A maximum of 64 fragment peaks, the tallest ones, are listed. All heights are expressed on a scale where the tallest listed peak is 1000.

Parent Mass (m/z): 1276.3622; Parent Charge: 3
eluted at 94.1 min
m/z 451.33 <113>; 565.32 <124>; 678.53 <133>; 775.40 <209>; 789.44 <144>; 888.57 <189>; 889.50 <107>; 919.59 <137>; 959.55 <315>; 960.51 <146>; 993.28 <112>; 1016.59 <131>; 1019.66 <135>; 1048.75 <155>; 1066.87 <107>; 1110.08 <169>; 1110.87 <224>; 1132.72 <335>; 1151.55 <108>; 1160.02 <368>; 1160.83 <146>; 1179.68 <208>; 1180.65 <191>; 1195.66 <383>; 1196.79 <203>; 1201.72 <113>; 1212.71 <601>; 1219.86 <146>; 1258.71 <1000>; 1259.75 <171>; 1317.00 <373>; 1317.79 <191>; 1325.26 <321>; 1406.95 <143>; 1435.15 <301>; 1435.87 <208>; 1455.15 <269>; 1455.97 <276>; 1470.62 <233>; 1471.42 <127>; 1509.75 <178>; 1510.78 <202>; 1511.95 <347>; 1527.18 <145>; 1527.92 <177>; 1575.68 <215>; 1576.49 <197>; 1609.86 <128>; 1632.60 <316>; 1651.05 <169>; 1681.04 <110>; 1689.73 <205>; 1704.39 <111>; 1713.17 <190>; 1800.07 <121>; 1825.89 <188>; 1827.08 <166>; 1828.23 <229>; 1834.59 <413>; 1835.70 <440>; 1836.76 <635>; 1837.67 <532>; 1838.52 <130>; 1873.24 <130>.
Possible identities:
1) [TMTpro]-VNQELAGYTGGDVSFIK[TMTpro]EDFELQLNK[TMTpro] (confident)
Modifications: a TMTpro tag on the N-terminus, a TMTpro tag on K17 and a TMTpro tag on K26
Calculated monoisotopic mass: 3826.0611 Da
Explained intensity: 36%
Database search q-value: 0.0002
From protein: Sorting and assembly machinery component 50 homolog (SAMM50, Q9Y512)
Protein positions: 281-306
Protein's organism: Homo sapiens
Fragment assignments: 451.33 y1 | 565.32 y2 | 678.53 y3 | 919.59 y5 | 1048.75 y6 | 1195.66 y7 | 993.28 y11^2 | 1066.87 y12^2 | 1110.08 y13^2 | 1160.02 y14^2 | 1435.15 y20^2 | 1470.62 y21^2 | 1527.18 y22^2 | 775.40 b4 | 888.57 b5 | 959.55 b6 | 1016.59 b7 | 1179.68 b8 | 1509.75 b12 | 1317.00 b19^2 | 1455.15 b21^2 | 1575.68 b23^2 | 789.44 y4-NH3 | 889.50 b5 iso1 | 960.51 b6 iso1 | 1180.65 b8 iso1 | 1196.79 y7 iso1

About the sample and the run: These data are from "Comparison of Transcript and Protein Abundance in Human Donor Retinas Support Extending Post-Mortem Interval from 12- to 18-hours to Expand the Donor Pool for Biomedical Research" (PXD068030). Organism(s): Homo sapiens. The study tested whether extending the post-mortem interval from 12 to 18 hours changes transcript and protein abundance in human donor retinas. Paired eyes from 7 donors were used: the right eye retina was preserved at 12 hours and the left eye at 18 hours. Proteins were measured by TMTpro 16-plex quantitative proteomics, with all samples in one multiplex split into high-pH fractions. Sample conditions: material: retina (macular punch inferior to fovea); mixed in multiplex: post-mortem interval 12 h and 18 h, 7 donors; fraction: high pH fraction 29% acetonitrile. Digested with trypsin. The measurements used Orbitrap Eclipse as the mass spectrometer and CID for fragmentation. The fragment scans are low resolution (about ±0.5 m/z).